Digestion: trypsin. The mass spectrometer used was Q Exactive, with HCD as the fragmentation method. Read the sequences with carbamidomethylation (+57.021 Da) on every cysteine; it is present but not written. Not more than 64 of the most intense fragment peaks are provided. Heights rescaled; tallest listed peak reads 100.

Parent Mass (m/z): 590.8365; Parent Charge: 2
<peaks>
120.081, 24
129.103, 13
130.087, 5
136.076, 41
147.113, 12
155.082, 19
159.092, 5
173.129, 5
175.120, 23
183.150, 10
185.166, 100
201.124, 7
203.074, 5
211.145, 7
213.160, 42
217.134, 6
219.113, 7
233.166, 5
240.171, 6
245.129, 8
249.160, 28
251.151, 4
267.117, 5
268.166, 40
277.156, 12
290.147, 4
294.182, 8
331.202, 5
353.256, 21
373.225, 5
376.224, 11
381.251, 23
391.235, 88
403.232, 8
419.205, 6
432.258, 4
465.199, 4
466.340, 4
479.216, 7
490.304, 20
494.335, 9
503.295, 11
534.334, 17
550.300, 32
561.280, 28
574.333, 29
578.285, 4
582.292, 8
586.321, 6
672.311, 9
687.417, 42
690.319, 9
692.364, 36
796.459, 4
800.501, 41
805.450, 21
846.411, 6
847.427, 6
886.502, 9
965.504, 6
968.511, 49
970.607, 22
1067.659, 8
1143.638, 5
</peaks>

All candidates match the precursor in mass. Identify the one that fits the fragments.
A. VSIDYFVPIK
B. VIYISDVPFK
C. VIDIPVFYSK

The answer is B, VIYISDVPFK.

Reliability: confident, 99%
Peak annotations: 185.166 = a2+; 391.235 = y3+; 968.511 = y8+; 213.160 = b2+; 136.076 = Y immonium; 692.364 = y6+; 120.081 = F immonium; 805.450 = y7+; 490.304 = y4+; 129.103 = y1-H2O+; 277.156 = y2-NH3+; 147.113 = y1+; 376.224 = b3+; 245.129 = int. PF; 403.232 = y7++; 294.182 = y2+; 479.216 = int. YISD; 201.124 = int. IS; 217.134 = int. PF-CO; 130.087 = y1-NH3+; 173.129 = int. IS-CO; 373.225 = y3-H2O+